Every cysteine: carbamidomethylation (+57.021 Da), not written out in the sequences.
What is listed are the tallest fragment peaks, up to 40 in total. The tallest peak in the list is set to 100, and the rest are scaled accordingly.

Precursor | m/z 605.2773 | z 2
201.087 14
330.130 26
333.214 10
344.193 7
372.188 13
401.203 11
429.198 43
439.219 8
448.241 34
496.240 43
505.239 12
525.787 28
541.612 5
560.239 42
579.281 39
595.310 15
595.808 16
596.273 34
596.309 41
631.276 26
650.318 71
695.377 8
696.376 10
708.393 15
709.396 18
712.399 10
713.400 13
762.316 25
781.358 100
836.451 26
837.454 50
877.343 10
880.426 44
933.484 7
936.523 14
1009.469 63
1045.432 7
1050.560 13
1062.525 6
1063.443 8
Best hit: AEEVMAMDSVK, secure, 99%
Formula: C49H84N12O19S2; Precursor mass error: -1.4 ppm; Share of listed intensity explained: 63%; Bond coverage: 8 of 10; Order taken from the database: A1-E2, S9-V10
Peaks accounted for: 201.087 [b2], 330.130 [b3], 333.214 [y3], 401.203 [a4], 429.198 [b4], 448.241 [y4], 505.239 [y9++], 560.239 [b5], 579.281 [y5], 596.273 [precursor-H2O++], 631.276 [b6], 650.318 [y6], 762.316 [b7], 781.358 [y7], 877.343 [b8], 880.426 [y8], 1009.469 [y9], 1045.432 [b10-H2O], 1063.443 [b10]
Likely co-fragmented peptide: SANVQLVGYEK, charge 2, m/z 604.32; its peaks: 372.188 [b4], 439.219 [y3], 496.240 [y4], 595.310 [y5], 708.393 [y6], 712.399 [b7], 836.451 [y7]

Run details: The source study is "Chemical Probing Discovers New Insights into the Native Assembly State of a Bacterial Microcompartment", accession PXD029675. Origin (species): Salmonella enterica subsp. enterica serovar Typhimurium str. LT2. Experimental condition: strain: LT2; treatment: DSSO cross-linker. The peptides result from digestion with trypsin. The mass spectrometer used was Orbitrap Fusion Lumos, with CID as the fragmentation method.